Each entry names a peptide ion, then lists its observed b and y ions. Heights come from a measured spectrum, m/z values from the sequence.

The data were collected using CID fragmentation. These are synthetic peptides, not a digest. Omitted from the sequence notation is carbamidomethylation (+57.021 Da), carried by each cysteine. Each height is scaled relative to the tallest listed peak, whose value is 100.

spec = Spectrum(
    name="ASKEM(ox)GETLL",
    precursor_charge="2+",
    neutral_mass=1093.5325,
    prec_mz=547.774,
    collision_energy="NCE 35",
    masses=np.array([245.186, 287.171, 346.234, 416.214, 425.684, 468.739, 475.276, 482.226, 512.255, 532.298, 563.249, 620.271, 679.333, 749.313, 808.376, 850.361, 936.471, 963.445]),
    heights=np.array([16, 9, 10, 12, 8, 58, 5, 100, 7, 14, 18, 4, 6, 33, 5, 26, 7, 24]),
    ion=["y(2)", "b(3)", "y(3)", "b(4)", "b(8)^2", "y(8)^2", "y(4)", "b(9)^2", "y(9)^2", "y(5)", "b(5)", "b(6)", "y(6)", "b(7)", "y(7)", "b(8)", "y(8)", "b(9)"]
)

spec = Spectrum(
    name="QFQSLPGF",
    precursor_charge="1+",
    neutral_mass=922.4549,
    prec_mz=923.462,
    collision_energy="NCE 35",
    masses=np.array([276.134, 320.160, 404.193, 433.245, 491.225, 604.309, 648.335, 701.362, 758.383]),
    heights=np.array([4, 3, 11, 2, 2, 100, 2, 1, 13]),
    ion=["b(2)", "y(3)", "b(3)", "y(4)", "b(4)", "b(5)", "y(6)", "b(6)", "b(7)"]
)

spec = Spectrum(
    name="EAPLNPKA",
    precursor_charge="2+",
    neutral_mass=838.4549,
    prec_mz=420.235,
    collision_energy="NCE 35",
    masses=np.array([201.087, 315.203, 320.195, 375.711, 411.224, 429.246, 542.330, 639.382]),
    heights=np.array([3, 58, 61, 8, 100, 11, 1, 11]),
    ion=["b(2)", "y(3)", "y(6)^2", "b(7)^2", "b(4)", "y(4)", "y(5)", "y(6)"]
)

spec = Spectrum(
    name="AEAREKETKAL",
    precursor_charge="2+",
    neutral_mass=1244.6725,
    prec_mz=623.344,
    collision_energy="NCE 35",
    masses=np.array([331.234, 428.225, 432.282, 458.230, 522.278, 523.304, 557.796, 561.324, 685.363, 689.419, 814.405, 915.453, 1043.548]),
    heights=np.array([2, 6, 7, 16, 100, 83, 93, 2, 14, 3, 14, 10, 2]),
    ion=["y(3)", "b(4)", "y(4)", "b(8)^2", "b(9)^2", "y(9)^2", "b(10)^2", "y(5)", "b(6)", "y(6)", "b(7)", "b(8)", "b(9)"]
)

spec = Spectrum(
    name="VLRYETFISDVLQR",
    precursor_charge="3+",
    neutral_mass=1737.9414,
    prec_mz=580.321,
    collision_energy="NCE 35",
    masses=np.array([175.119, 303.178, 315.682, 359.198, 369.261, 381.711, 415.740, 416.262, 455.245, 489.274, 511.787, 515.330, 532.324, 539.798, 555.303, 604.320, 612.817, 630.357, 661.367, 662.351, 717.389, 718.893, 762.414, 763.902, 782.922, 830.473, 909.483, 1022.567, 1224.626, 1323.694]),
    heights=np.array([4, 23, 1, 14, 1, 2, 14, 66, 26, 10, 54, 21, 1, 1, 34, 7, 27, 36, 4, 69, 100, 46, 7, 4, 30, 16, 34, 12, 3, 1]),
    ion=["y(1)", "y(2)", "y(5)^2", "y(6)^2", "b(3)", "b(6)^2", "y(7)^2", "y(3)", "b(7)^2", "y(8)^2", "b(8)^2", "y(4)", "b(4)", "y(9)^2", "b(9)^2", "y(10)^2", "b(10)^2", "y(5)", "b(5)", "b(11)^2", "y(6)", "b(12)^2", "b(6)", "y(12)^2", "b(13)^2", "y(7)", "b(7)", "b(8)", "b(10)", "b(11)"]
)

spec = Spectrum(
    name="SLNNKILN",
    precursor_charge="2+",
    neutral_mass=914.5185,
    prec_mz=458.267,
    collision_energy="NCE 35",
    masses=np.array([133.061, 201.123, 244.166, 246.145, 315.166, 358.208, 359.229, 392.240, 414.751, 429.209, 487.324, 557.304, 601.367, 670.388, 715.410, 783.472]),
    heights=np.array([12, 29, 3, 21, 2, 16, 5, 7, 7, 7, 5, 7, 10, 26, 100, 81]),
    ion=["y(1)", "b(2)", "y(4)^2", "y(2)", "b(3)", "y(6)^2", "y(3)", "b(7)^2", "y(7)^2", "b(4)", "y(4)", "b(5)", "y(5)", "b(6)", "y(6)", "b(7)"]
)

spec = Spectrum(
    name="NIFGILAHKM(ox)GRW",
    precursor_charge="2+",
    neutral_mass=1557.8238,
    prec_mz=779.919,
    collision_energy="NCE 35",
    masses=np.array([228.134, 361.198, 375.203, 415.708, 418.220, 432.224, 433.748, 497.795, 507.769, 545.308, 564.311, 565.255, 571.313, 592.821, 658.392, 666.356, 677.874, 693.350, 722.898, 729.429, 830.409, 866.488, 901.446, 994.583, 1014.530, 1127.614, 1141.619, 1184.636, 1331.704, 1354.741]),
    heights=np.array([1, 10, 5, 2, 5, 7, 1, 1, 1, 7, 5, 11, 2, 30, 7, 24, 100, 19, 20, 14, 22, 8, 25, 11, 18, 4, 2, 98, 4, 4]),
    ion=["b(2)", "y(2)", "b(3)", "y(6)^2", "y(3)", "b(4)", "b(8)^2", "b(9)^2", "y(8)^2", "b(5)", "y(9)^2", "y(4)", "b(10)^2", "y(10)^2", "b(6)", "y(11)^2", "b(12)^2", "y(5)", "y(12)^2", "b(7)", "y(6)", "b(8)", "y(7)", "b(9)", "y(8)", "y(9)", "b(10)", "y(10)", "y(11)", "b(12)"]
)

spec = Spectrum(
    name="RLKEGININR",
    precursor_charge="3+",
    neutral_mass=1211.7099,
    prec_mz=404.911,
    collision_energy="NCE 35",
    masses=np.array([175.119, 199.647, 258.648, 264.169, 270.192, 289.162, 292.679, 315.190, 343.701, 349.221, 398.287, 462.785, 472.270, 516.289, 519.806, 527.330, 528.812, 584.352, 629.373, 686.394, 697.436, 815.437]),
    heights=np.array([12, 2, 2, 3, 6, 16, 7, 3, 2, 11, 100, 4, 4, 49, 5, 8, 8, 6, 2, 6, 4, 2]),
    ion=["y(1)", "b(3)^2", "y(4)^2", "b(4)^2", "b(2)", "y(2)", "b(5)^2", "y(5)^2", "y(6)^2", "b(6)^2", "b(3)", "b(8)^2", "y(8)^2", "y(4)", "b(9)^2", "b(4)", "y(9)^2", "b(5)", "y(5)", "y(6)", "b(6)", "y(7)"]
)

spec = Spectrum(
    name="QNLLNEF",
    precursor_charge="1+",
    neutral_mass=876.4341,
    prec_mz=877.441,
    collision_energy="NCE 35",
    masses=np.array([356.193, 409.172, 469.277, 522.256, 583.320, 635.340, 712.362, 749.383]),
    heights=np.array([13, 5, 20, 5, 29, 27, 100, 4]),
    ion=["b(3)", "y(3)", "b(4)", "y(4)", "b(5)", "y(5)", "b(6)", "y(6)"]
)

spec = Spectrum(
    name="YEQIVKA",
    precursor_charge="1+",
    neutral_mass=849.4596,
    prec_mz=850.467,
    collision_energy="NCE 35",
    masses=np.array([293.113, 317.218, 421.172, 430.302, 534.256, 558.361, 633.324, 687.404, 761.419]),
    heights=np.array([25, 9, 94, 6, 94, 25, 100, 2, 5]),
    ion=["b(2)", "y(3)", "b(3)", "y(4)", "b(4)", "y(5)", "b(5)", "y(6)", "b(6)"]
)

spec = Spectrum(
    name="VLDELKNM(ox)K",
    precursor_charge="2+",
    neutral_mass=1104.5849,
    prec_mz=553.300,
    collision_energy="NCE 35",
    masses=np.array([213.160, 294.148, 325.189, 328.187, 389.710, 406.729, 408.191, 447.223, 457.229, 480.247, 503.766, 536.286, 570.313, 649.370, 698.408, 778.413, 812.451, 893.440, 959.487, 1006.524]),
    heights=np.array([27, 7, 1, 15, 13, 1, 57, 100, 33, 6, 53, 55, 24, 30, 6, 14, 5, 74, 9, 3]),
    ion=["b(2)", "y(2)", "y(5)^2", "b(3)", "y(6)^2", "b(7)^2", "y(3)", "y(7)^2", "b(4)", "b(8)^2", "y(8)^2", "y(4)", "b(5)", "y(5)", "b(6)", "y(6)", "b(7)", "y(7)", "b(8)", "y(8)"]
)

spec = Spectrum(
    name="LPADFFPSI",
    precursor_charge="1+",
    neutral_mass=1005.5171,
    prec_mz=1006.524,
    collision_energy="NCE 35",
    masses=np.array([316.187, 397.208, 463.255, 544.277, 610.324, 691.345, 788.398, 875.430, 893.440]),
    heights=np.array([7, 8, 12, 12, 1, 100, 3, 12, 9]),
    ion=["y(3)", "b(4)", "y(4)", "b(5)", "y(5)", "b(6)", "b(7)", "b(8)", "y(8)"]
)